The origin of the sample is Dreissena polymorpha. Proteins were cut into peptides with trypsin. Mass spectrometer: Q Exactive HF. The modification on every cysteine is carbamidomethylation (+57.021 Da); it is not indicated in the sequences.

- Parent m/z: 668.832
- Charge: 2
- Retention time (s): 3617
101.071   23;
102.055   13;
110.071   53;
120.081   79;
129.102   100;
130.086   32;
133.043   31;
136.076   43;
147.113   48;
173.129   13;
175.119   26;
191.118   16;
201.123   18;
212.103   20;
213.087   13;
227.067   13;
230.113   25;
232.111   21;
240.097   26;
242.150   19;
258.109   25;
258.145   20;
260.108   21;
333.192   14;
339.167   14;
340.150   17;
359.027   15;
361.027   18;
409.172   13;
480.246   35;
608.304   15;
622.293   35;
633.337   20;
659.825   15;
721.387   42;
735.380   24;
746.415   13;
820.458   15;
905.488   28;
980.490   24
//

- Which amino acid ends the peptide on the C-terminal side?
  It is lysine (K).

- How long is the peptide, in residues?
  Length: 11 residues.

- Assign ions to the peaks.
  147.113 = y1+; 480.246 = y4+; 608.304 = y5+; 721.387 = y6+; 820.458 = y7+; 980.490 = y8+; 258.109 = b2+; 129.102 = y1-H2O+; 130.086 = y1-NH3+; 258.145 = y2-H2O+; 240.097 = b2-H2O+; 339.167 = b3-H2O+; 340.150 = b3-NH3+; 101.071 = a1+; 230.113 = a2+; 659.825 = prec-H2O++; 232.111 = VC-CO internal; 242.150 = LQ internal; 260.108 = VC internal; 102.055 = imm. E; 120.081 = imm. F; 133.043 = imm. C(cam)

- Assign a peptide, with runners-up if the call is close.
  QEVCVLQGFEK
Certainty: 0.99
Close rivals: nothing close

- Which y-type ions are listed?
  y1, y4, y5, y6, y7 and y8.

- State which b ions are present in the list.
  b2.

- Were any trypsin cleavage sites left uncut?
  No, none.